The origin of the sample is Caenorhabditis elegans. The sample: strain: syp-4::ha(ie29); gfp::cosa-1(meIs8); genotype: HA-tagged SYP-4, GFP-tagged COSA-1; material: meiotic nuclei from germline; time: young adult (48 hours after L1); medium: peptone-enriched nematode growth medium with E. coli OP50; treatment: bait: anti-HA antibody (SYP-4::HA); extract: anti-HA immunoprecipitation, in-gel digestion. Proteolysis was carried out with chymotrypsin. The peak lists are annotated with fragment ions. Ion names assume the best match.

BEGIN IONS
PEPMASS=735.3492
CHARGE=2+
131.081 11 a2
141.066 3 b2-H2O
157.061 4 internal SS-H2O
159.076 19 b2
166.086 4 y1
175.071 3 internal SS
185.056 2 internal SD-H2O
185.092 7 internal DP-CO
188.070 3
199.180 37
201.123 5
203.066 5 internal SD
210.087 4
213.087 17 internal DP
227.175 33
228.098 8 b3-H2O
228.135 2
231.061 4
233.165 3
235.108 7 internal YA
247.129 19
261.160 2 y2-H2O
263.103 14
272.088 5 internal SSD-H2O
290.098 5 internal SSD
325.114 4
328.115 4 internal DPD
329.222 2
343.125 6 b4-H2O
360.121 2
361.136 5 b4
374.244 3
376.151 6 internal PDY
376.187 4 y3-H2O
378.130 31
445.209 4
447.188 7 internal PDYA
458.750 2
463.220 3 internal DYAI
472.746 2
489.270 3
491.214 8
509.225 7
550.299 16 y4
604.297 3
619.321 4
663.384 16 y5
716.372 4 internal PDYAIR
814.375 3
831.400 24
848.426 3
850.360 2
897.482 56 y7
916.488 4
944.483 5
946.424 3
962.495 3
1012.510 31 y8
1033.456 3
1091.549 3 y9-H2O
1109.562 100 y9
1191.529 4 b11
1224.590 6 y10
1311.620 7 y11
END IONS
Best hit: ASSDPDYAIRDLF
Est. probability: 99%
Alternative assignments: none found
Elemental formula: C65H96N16O23; Calculated monoisotopic mass: 1468.6834 Da; Error: +0.3 ppm; Matched intensity: 60%; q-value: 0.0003; Neutral mass: 1468.684 Da; Stretches of unproven order: A1-S2, Y7-A8, R10-D11